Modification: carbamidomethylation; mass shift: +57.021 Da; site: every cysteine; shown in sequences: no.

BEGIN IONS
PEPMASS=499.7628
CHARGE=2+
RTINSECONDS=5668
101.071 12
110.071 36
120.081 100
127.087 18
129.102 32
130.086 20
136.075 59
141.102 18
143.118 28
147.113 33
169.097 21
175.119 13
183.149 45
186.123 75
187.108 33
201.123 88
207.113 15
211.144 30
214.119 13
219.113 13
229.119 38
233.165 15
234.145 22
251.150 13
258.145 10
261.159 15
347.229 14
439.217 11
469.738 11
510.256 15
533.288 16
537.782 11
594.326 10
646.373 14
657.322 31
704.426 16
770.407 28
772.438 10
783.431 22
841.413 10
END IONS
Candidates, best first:
1. DLLFAYEK - confident
Calculated mass: 997.5120 Da
Mass error: -1.0 ppm
Intensity explained: 49%
Cleavages seen: 5 of 7
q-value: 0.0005
Order not shown by the fragments: D1-L2, Y6-E7
Labelled peaks:
120.081 imm(F)
129.102 y1-H2O
130.086 y1-NH3
136.075 imm(Y)
147.113 y1
201.123 a2
219.113 internal FA
229.119 b2
233.165 internal LF-CO
258.145 y2-H2O
261.159 internal LF
439.217 y3
510.256 y4
657.322 y5
770.407 y6

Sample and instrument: Digestion of the proteins employed trypsin. Fragmentation | HCD.